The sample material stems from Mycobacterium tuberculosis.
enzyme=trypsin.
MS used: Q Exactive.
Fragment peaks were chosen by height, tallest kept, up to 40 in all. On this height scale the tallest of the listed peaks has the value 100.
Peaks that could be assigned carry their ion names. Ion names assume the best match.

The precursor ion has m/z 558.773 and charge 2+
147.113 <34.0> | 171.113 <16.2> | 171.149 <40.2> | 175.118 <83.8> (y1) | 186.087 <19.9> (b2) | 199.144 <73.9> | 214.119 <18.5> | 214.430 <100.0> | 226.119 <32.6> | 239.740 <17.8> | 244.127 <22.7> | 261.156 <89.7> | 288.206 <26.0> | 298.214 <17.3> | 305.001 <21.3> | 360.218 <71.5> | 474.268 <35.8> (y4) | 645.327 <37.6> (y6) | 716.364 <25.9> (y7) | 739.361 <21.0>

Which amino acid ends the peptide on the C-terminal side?
Arginine (R).

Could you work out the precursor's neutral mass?
M = (m/z − 1.00728) × 2 = 1115.531 Da.

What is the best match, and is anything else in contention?
ANTNAGNPTTR, confident

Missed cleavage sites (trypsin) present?
Missed cleavages: none.

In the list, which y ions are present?
y1, y4, y6 and y7.

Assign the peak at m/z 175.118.
That's y1 at m/z 175.118, in other words the last residue (R), charge 1+.

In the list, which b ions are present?
b2.